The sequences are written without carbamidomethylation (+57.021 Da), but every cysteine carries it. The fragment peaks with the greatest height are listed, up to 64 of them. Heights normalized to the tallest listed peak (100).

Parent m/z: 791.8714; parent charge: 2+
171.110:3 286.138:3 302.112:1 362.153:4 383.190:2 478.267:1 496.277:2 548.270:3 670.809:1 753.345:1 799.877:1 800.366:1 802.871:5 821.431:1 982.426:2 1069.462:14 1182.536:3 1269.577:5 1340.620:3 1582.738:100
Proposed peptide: ELASISNDTDYQAR, fairly confident
Calculated monoisotopic mass: 1581.7271 Da
Precursor mass error: +0.7 ppm
Intensity explained: 85%
Backbone bonds with an ion: 6 of 13
Species: Cuniculiplasma divulgatum
Observed mass: 1581.728 Da
Order not fixed by the main ion series: E1-L2, N7-D8, T9-R14
Peak identities:
- y6, 753.345
- y8 +ND, 982.426
- y9 +S, 1069.462
- y10 +I, 1182.536
- y11 +S, 1269.577
- y12 +A, 1340.620
- y12²⁺, 670.809
- b4-H2O, 383.190
- b5-H2O, 496.277
- precursor, 1582.738

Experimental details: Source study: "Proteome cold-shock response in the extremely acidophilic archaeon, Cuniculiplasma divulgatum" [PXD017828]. This one is from Cuniculiplasma divulgatum. The study asks how the acidophilic archaeon Cuniculiplasma divulgatum responds to a short cold shock. Triplicate exponential cultures grown at 37 °C were split; one half was placed at 0 °C for 3 h while the other half stayed at 37 °C, and intracellular proteomes were compared by label-free quantification. Recorded for this sample: strain: S5 (JCM 30642T); material: cells; medium: modified DSMZ medium 88. Proteins were digested with trypsin.